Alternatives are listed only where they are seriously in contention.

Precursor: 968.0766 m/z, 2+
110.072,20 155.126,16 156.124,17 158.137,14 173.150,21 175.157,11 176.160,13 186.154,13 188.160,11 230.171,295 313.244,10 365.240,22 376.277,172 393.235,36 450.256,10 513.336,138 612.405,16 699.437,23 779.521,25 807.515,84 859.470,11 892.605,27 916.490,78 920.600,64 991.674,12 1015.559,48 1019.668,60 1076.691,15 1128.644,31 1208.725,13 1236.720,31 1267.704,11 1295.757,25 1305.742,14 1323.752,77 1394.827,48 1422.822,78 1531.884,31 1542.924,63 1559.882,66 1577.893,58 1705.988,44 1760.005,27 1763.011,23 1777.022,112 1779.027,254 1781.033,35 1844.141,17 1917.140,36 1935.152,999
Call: [TMT6plex]-YGK[TMT6plex]IVGC[Carbamidomethyl]SVHK[TMT6plex]
Confidence: high, 99%
Error: +0.3 ppm
Bonds covered: 10 of 10
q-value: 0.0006
Neutral mass: 1934.139 Da
Ions assigned: 110.072 = H immonium | 230.171 = cleaved tag | 365.240 = a1 | 376.277 = y1 | 393.235 = b1 | 450.256 = b2 | 513.336 = y2 | 612.405 = y3 | 699.437 = y4 | 779.521 = a3 | 807.515 = b3 | 859.470 = y5 | 892.605 = a4 | 916.490 = y6 | 920.600 = b4 | 991.674 = a5 | 1015.559 = y7 | 1019.668 = b5 | 1076.691 = b6 | 1128.644 = y8 | 1208.725 = a7 | 1236.720 = b7 | 1295.757 = a8 | 1305.742 = b8-H2O | 1323.752 = b8 | 1394.827 = a9 | 1422.822 = b9 | 1531.884 = a10 | 1542.924 = y10 | 1559.882 = b10 | 1935.152 = p

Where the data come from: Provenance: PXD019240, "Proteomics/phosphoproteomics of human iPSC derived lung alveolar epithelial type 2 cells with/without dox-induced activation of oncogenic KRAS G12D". The biological source of the sample is Homo sapiens. Conditions of this sample: strain: iPSC line with NKX2-1 GFP and SFTPC tdTomato reporters; material: iPSC-derived alveolar epithelial type 2 cells; genotype: doxycycline-inducible KRAS G12D in AAVS1; extract: whole proteome; tmt mix: doxycycline vs vehicle. Cleaved with trypsin. Data acquired on Q Exactive HF-X. Charge deconvolution was applied to those fragments whose charge was readable.